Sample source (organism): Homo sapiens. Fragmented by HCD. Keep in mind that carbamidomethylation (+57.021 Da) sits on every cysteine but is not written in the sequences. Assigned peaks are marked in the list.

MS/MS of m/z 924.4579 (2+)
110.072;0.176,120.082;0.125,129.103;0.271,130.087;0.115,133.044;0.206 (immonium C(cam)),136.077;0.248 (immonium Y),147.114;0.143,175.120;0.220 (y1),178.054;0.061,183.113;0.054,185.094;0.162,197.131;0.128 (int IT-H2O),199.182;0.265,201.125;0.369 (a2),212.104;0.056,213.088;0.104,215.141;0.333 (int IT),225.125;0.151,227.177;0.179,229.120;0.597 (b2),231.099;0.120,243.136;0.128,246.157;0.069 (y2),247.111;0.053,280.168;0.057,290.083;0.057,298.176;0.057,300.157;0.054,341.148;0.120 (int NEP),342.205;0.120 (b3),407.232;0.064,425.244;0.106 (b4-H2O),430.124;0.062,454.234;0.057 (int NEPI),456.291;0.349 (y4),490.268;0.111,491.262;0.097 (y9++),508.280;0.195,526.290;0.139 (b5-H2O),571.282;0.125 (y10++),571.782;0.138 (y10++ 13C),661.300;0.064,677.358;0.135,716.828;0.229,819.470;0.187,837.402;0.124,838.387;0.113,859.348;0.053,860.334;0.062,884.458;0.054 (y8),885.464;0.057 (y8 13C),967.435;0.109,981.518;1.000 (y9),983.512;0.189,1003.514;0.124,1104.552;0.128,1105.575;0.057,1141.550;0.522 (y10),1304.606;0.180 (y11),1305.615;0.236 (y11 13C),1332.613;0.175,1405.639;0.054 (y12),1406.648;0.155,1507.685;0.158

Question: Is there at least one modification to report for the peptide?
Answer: No.

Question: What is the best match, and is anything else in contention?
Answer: EVITTYCPANNEPIAR, probability 0.99

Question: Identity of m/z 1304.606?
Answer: The annotation at m/z 1304.606 is y11, which stands for the last 11 residues (YCPANNEPIAR), charge 1+.

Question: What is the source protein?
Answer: Alpha-aminoadipic semialdehyde dehydrogenase (ALDH7A1, P49419), residues 64 to 79.